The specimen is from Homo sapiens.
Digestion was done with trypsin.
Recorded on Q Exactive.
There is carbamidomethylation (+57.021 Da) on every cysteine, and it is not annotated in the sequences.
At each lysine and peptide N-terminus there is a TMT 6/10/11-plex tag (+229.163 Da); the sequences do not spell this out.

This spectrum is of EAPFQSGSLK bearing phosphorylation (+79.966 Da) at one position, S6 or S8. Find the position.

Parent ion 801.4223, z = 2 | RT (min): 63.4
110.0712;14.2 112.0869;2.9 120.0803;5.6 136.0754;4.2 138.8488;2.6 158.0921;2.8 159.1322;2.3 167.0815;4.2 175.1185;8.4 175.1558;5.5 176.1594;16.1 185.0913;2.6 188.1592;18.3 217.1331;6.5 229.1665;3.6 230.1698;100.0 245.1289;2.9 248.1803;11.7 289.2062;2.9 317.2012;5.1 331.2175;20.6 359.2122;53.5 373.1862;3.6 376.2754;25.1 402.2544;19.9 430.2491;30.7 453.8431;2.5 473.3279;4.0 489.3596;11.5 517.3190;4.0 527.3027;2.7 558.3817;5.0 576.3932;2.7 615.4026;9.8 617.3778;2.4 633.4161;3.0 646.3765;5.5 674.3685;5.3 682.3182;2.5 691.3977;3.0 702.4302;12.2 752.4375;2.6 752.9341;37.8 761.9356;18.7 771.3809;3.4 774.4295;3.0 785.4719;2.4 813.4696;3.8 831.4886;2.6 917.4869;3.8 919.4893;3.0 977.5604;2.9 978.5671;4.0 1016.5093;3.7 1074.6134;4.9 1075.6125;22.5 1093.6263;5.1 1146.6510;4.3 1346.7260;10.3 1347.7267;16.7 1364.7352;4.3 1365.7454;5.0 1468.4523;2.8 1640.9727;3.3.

The position is S6, as in EAPFQS[Phospho]GSLK. Fits S6, not S8: y3 at 576.3932 and y4 at 633.4161.

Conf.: 0.90
Next best: EAPFQSGS[Phospho]LK, probability 0.05
Ion assignments, taking the likeliest candidate:
- immonium F, 120.0803
- cleaved tag, 230.1698
- a1, 331.2175
- b1, 359.2122
- int. PFQ, 373.1862
- y1, 376.2754
- a2, 402.2544
- b2, 430.2491
- y2, 489.3596
- b3, 527.3027
- y3-H2O, 558.3817
- y3, 576.3932
- y4-H2O, 615.4026
- y4, 633.4161
- a4, 646.3765
- b4, 674.3685
- y5-H3PO4, 702.4302
- prec-H3PO4^2, 752.4375
- y7-H3PO4, 977.5604
- y8-H3PO4, 1074.6134